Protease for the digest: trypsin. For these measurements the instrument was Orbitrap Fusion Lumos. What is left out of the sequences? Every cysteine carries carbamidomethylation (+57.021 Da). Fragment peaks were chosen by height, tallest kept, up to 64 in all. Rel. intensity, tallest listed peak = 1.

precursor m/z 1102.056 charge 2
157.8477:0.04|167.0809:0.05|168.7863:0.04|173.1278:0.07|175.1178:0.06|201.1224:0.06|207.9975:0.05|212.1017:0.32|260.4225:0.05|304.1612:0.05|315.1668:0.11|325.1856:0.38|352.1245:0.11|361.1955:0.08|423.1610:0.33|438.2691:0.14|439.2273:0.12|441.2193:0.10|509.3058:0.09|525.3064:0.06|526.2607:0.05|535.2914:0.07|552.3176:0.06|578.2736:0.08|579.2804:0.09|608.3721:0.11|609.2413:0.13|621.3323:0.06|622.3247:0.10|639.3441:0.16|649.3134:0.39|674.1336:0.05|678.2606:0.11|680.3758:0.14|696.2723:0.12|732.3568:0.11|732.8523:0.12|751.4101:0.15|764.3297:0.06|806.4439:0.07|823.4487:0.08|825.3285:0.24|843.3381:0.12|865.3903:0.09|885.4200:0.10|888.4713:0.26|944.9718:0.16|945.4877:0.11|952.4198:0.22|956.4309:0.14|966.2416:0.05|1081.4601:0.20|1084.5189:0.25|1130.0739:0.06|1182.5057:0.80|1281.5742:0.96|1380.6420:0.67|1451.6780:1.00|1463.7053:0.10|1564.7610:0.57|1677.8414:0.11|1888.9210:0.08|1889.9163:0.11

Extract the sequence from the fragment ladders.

Precursor: m/z 1102.056; charge: 2+; neutral mass: 2202.097 Da.

y ions read from the C-terminal end; the starting point is water plus a proton (19.018):
y1 175.1178: +156.1000 = R
y2 304.1612: +129.0434 = E
y3 441.2193: +137.0581 = H
y4 578.2736: +137.0543 = H
y5 649.3134: +71.0398 = A
y6 764.3297: +115.0163 = D
y7 865.3903: +101.0606 = T
y8 952.4198: +87.0295 = S
y9 1081.4601: +129.0403 = E
y10 1182.5057: +101.0456 = T
y11 1281.5742: +99.0685 = V
y12 1380.6420: +99.0678 = V
y13 1451.6780: +71.0360 = A
y14 1564.7610: +113.0830 = L/I
y15 1677.8414: +113.0804 = L/I
y17 1888.9210: +211.0796 = a gap, perhaps N + P
From the last y ion up to MH+: 314.18 = a gap, perhaps K + W

b ions in order from the N-terminus, measured from a proton (1.007):
b2 201.1224: +200.1151 = a gap, perhaps L/I + S, or T + V
b3 315.1668: +114.0444 = N
b5 526.2607: +211.0939 = a gap, perhaps N + P
b6 639.3441: +113.0834 = L/I

The steps fix (200.1151 Da)N(211.0939 Da)LLAVVTESTDAHHER, where a mass stands for residues that they leave open. L is written for L/I.

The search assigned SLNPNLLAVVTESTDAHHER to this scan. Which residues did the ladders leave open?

SL accounts for the 200.1151 gap (calc. 200.116).
PN accounts for the 211.0939 gap (calc. 211.096).
Total: 2202.103 Da calculated, 2202.097 Da from the precursor.

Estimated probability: 0.99
Explained peaks: 173.1278 = a2; 175.1178 = y1; 201.1224 = b2; 212.1017 = internal-NP; 304.1612 = y2; 315.1668 = b3; 325.1856 = internal-LNP; 438.2691 = internal-PNLL; 439.2273 = internal-LNPN; 441.2193 = y3; 509.3058 = internal-PNLLA; 526.2607 = b5; 578.2736 = y4; 608.3721 = internal-PNLLAV; 621.3323 = b6-H2O; 622.3247 = b6-NH3; 639.3441 = b6; 649.3134 = y5; 764.3297 = y6; 806.4439 = b8-NH3; 865.3903 = y7; 944.9718 = y17²⁺; 952.4198 = y8; 1081.4601 = y9; 1182.5057 = y10; 1281.5742 = y11; 1380.6420 = y12; 1451.6780 = y13; 1564.7610 = y14; 1677.8414 = y15; 1888.9210 = y17; 1889.9163 = y17+i